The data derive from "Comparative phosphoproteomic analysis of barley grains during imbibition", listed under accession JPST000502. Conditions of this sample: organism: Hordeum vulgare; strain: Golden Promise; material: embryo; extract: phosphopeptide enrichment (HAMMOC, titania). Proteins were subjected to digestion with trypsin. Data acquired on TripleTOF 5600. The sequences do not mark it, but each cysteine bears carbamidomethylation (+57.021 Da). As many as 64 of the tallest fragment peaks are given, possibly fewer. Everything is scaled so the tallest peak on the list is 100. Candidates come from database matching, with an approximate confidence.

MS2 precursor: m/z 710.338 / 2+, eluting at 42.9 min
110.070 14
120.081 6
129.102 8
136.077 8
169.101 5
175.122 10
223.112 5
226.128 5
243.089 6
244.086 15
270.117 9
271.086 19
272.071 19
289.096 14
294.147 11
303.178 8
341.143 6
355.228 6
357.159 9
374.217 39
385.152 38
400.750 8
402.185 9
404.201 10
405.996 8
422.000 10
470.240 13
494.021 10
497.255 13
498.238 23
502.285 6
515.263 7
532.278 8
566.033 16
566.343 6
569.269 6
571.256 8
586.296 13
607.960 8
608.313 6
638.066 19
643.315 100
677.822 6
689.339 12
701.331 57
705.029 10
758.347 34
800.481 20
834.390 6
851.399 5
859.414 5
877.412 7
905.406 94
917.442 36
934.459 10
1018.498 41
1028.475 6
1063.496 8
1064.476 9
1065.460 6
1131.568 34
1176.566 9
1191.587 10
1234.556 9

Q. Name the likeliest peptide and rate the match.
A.
1) QCLIFDGPDAGAR (confident, 99%)

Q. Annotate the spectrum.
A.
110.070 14 ?
120.081 6 imm(F)
129.102 8 ?
136.077 8 ?
169.101 5 ?
175.122 10 y1
223.112 5 ?
226.128 5 ?
243.089 6 ?
244.086 15 ?
270.117 9 ?
271.086 19 b2-18
272.071 19 b2-17
289.096 14 b2
294.147 11 ?
303.178 8 y3
341.143 6 GPDA internal
355.228 6 ?
357.159 9 ?
374.217 39 y4
385.152 38 b3-17
400.750 8 ?
402.185 9 b3
404.201 10 ?
405.996 8 ?
422.000 10 ?
470.240 13 ?
494.021 10 ?
497.255 13 b4-18
498.238 23 b4-17
502.285 6 ?
515.263 7 b4
532.278 8 ?
566.033 16 ?
566.343 6 ?
569.269 6 y6-17
571.256 8 ?
586.296 13 y6
607.960 8 ?
608.313 6 ?
638.066 19 ?
643.315 100 y7
677.822 6 ?
689.339 12 ?
701.331 57 p-18^2+
705.029 10 ?
758.347 34 y8
800.481 20 ?
834.390 6 b7
851.399 5 ?
859.414 5 ?
877.412 7 ?
905.406 94 y9
917.442 36 ?
934.459 10 ?
1018.498 41 y10
1028.475 6 ?
1063.496 8 ?
1064.476 9 ?
1065.460 6 ?
1131.568 34 y11
1176.566 9 ?
1191.587 10 ?
1234.556 9 ?

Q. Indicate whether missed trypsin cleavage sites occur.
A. No missed cleavages.

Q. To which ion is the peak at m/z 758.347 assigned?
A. At m/z 758.347: y8, corresponding to the last 8 residues (DGPDAGAR), charge 1+.